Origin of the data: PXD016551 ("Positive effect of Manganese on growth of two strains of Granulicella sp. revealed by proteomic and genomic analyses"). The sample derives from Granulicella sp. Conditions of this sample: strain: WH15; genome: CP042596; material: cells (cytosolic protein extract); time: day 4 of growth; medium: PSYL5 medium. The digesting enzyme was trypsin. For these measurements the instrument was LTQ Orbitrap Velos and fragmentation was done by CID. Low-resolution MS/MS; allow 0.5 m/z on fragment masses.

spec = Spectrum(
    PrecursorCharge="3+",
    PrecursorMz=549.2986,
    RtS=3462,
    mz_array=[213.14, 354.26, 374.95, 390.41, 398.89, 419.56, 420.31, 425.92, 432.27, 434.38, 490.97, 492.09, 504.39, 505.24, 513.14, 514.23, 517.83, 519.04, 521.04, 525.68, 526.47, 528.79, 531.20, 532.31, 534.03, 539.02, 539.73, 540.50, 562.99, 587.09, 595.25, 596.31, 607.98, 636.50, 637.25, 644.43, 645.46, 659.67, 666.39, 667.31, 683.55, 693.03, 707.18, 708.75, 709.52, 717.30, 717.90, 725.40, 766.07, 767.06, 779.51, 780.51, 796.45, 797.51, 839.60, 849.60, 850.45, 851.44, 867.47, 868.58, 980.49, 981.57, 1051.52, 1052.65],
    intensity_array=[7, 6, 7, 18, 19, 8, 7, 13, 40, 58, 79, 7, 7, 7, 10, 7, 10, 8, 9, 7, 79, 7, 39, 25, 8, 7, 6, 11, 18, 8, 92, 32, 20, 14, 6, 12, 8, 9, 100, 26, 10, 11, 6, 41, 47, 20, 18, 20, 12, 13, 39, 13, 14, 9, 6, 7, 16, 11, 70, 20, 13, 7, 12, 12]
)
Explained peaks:
432.27  y4
595.25  y5
666.39  y6
779.51  y7
850.45  y8
425.92  y8++
717.30  y14++
767.06  y15++
213.14  b2
725.40  b7
796.45  b8
398.89  b8++
867.47  b9
434.38  b9++
980.49  b10
490.97  b10++
1051.52  b11
526.47  b11++
607.98  b12++
636.50  b13++
693.03  b14++
637.25  b6-NH3
596.31  y5 13C
667.31  y6 13C
780.51  y7 13C
797.51  b8 13C
851.44  y8 13C
868.58  b9 13C
981.57  b10 13C
Putative peptide: IVNEPTAAALAYGLDK
Estimated confidence: 90%
Other possibilities: LVNEPTAAALAYGLDK, 10%
Monoisotopic mass: 1644.8723 Da
Precursor mass error: +1.0 ppm
Cleavages seen: 10 of 15
Measured neutral mass: 1644.874 Da
Residues the ladder does not order: N3-A7, D15-K16